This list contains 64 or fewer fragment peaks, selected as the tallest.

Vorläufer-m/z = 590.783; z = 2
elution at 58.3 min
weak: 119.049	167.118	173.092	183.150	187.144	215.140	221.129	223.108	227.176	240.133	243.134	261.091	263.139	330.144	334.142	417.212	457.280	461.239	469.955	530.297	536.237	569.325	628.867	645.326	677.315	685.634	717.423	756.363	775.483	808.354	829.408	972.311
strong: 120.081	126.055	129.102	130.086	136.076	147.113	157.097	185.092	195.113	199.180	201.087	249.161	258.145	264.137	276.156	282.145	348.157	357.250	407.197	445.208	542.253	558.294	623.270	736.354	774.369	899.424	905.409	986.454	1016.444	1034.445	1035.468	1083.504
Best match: PPSYISEMEK
Match confidence: near certain
Elemental formula: C52H81N11O18S
Monoisotopic mass: 1179.5482 Da
From protein: Nuclear pore membrane glycoprotein 210 (NUP210, Q8TEM1)
Protein positions: 189-198
Residues whose order the peaks leave open: none
Interpreted peaks: 129.102: y1-H2O+; 130.086: y1-NH3+; 136.076: imm Y; 147.113: y1+; 157.097: int. PS-CO; 167.118: a2+; 185.092: int. PS; 195.113: b2+; 258.145: y2-H2O+; 261.091: int. EM; 264.137: b3-H2O+; 276.156: y2+; 282.145: b3+; 330.144: int. PSY-H2O; 348.157: int. PSY; 407.197: y3+; 417.212: a4+; 445.208: b4+; 461.239: int. PSYI; 530.297: a5+; 536.237: y4+; 542.253: y9++; 558.294: b5+; 623.270: y5+; 645.326: b6+; 677.315: int. PSYISE; 736.354: y6+; 756.363: b7-H2O+; 774.369: b7+; 899.424: y7+; 905.409: b8+; 986.454: y8+; 1016.444: b9-H2O+; 1034.445: b9+; 1083.504: y9+

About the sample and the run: Origin (species): Homo sapiens. The fragmentation method was HCD.